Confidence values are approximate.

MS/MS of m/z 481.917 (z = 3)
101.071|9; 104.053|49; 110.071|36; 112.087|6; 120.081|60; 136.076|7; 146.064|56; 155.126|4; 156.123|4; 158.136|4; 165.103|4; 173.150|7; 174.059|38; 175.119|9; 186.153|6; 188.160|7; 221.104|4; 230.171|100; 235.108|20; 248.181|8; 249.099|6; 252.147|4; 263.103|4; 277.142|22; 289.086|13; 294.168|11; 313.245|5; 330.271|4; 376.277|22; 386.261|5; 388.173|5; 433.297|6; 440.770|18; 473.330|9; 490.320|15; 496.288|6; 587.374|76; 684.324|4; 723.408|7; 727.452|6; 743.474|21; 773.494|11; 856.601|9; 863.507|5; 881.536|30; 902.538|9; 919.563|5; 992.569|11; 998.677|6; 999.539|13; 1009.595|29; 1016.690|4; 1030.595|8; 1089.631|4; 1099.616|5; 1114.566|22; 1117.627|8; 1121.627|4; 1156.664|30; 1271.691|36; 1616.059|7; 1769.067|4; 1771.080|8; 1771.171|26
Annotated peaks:
ion	m/z
cleaved tag	230.171
y4	587.374
F immonium	120.081
a1	146.064
M immonium	104.053
b1	174.059
H immonium	110.071
y1	376.277
y5	743.474
internal DF-CO	235.108
y6^2	440.770
y3	490.320
b2	289.086
internal HR	294.168
Q immonium	101.071
R-NH3 immonium	112.087
y7-NH3^2	496.288
y2	433.297
y6-NH3	863.507
internal DF	263.103
Top hit: (ac)-MDFQHRPGGK(tmt) (99%)
Formula: C60[13C]4H99N18[15N]O17S
Calculated mass: 1442.7292 Da
Matched intensity: 57%
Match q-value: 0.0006
From protein: Splicing factor 3A subunit 2 (SF3A2, Q15428)
Location: 1-10
Measured neutral mass: 1442.729 Da
Order not fixed by the main ion series: F3-Q4

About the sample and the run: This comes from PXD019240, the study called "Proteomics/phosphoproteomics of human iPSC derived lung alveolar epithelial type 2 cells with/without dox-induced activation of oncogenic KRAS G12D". Sample organism: Homo sapiens. Conditions of this sample: strain: iPSC line with NKX2-1 GFP and SFTPC tdTomato reporters; material: iPSC-derived alveolar epithelial type 2 cells; genotype: doxycycline-inducible KRAS G12D in AAVS1; extract: whole proteome; tmt mix: doxycycline vs vehicle. Enzyme: trypsin. Mass spectrometer used: Q Exactive HF-X. Fragment m/z values are singly charged equivalents where a charge could be assigned, and as recorded otherwise.